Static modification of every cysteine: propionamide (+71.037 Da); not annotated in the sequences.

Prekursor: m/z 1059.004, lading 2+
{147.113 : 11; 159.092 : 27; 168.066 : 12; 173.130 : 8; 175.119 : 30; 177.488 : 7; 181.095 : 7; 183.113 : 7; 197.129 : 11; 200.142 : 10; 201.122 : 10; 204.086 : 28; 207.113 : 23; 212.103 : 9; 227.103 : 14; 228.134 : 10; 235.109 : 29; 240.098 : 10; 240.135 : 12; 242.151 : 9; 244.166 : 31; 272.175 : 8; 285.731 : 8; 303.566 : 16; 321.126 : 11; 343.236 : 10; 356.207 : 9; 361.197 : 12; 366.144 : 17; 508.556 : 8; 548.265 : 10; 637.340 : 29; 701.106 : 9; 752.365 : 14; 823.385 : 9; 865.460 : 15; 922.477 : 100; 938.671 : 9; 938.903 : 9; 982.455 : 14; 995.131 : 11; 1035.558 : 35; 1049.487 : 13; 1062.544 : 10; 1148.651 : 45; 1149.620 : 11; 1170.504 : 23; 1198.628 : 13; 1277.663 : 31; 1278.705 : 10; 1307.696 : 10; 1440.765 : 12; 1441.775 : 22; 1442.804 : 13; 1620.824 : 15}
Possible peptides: {"AYMMDDLELIGLDYLWR": "99%"}
Mods: none | Calculated monoisotopic mass: 2116.0009 Da | Cleavages seen: 11 of 16 | Neutral mass: 2115.993 Da
Peak labels: {"y7": 922.477, "y9": 1148.651, "y8": 1035.558, "y1": 175.119, "y4": 637.340, "b2": 235.109, "immonium W": 159.092, "a2": 207.113, "b3": 366.144, "y6": 865.460, "y13": 1620.824, "y5": 752.365, "y2": 361.197}

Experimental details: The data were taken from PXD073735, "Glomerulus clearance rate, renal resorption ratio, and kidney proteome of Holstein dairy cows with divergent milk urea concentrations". Species of origin: Bos taurus. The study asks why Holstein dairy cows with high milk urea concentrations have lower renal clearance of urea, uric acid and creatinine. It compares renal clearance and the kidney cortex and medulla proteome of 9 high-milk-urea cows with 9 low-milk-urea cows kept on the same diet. The sample: strain: German Holstein; material: kidney cortex and medulla; medium: total mixed ration, 15% crude protein. Protease for the digest: trypsin. Measurements were performed with Q Exactive HF as the instrument.